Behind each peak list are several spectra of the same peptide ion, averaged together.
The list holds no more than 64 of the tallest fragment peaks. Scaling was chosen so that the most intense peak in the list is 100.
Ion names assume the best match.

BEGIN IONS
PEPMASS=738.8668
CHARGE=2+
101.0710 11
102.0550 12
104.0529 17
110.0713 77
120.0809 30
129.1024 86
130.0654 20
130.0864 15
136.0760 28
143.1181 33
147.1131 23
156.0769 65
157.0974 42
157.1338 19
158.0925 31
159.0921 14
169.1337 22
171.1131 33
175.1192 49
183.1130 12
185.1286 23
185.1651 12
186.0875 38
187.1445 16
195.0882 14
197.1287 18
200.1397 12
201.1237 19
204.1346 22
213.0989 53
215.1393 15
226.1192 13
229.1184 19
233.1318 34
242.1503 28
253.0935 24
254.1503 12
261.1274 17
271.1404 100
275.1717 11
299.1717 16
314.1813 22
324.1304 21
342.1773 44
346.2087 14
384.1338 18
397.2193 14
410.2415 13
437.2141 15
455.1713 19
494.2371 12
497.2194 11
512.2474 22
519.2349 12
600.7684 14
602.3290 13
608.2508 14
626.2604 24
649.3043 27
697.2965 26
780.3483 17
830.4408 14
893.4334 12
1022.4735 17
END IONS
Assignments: 156.0769 y1+; 213.0989 y2+; 397.2193 y4+; 512.2474 y5+; 649.3043 y6+; 780.3483 y7+; 893.4334 y8+; 1022.4735 y9+; 157.0974 b2+; 271.1404 b3+; 342.1773 b4+; 195.0882 y2-H2O+; 494.2371 y5-H2O+; 129.1024 a2+; 314.1813 a4+; 242.1503 internal AIG; 299.1717 internal NAI; 324.1304 internal HDA; 384.1338 internal MHD; 437.2141 internal HDAI; 455.1713 internal MHDA; 497.2194 internal LMHD; 102.0550 Imm-E; 104.0529 Imm-M; 110.0713 Imm-H
Shortlist:
- GVNAIELMHDAIGH - 0.99
Mods: none; Calculated monoisotopic mass: 1475.7191 Da; Explained intensity: 50%; Backbone bonds with an ion: 11 of 13; Organism: Escherichia coli; Order not shown by the fragments: G1-V2, A11-I12

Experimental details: The origin of the sample is Escherichia coli. The peptide ions were fragmented by HCD.